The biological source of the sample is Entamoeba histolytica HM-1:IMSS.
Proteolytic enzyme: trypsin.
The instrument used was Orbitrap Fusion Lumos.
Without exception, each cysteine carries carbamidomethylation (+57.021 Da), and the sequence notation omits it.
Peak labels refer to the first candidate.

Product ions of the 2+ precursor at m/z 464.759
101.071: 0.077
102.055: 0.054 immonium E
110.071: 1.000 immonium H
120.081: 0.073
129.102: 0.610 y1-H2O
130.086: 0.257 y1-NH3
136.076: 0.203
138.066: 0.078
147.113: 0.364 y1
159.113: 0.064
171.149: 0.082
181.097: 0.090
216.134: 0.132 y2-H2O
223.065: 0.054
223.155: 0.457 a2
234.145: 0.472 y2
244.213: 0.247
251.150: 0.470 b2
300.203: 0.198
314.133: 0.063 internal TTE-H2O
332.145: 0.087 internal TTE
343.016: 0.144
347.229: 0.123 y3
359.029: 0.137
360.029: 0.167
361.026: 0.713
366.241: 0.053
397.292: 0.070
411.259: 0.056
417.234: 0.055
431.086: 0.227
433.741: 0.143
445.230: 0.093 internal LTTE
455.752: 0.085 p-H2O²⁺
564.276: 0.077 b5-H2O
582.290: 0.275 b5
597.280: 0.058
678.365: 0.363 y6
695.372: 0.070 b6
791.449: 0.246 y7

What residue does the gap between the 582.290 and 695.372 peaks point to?
Observed difference: 113.082. Matching residue: leucine or isoleucine (L/I). Residue mass: 113.084.

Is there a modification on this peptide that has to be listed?
No modifications to list.

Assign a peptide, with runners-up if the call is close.
HLTTEISK
Estimated confidence: confident, 99%

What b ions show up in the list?
b2, b5 and b6.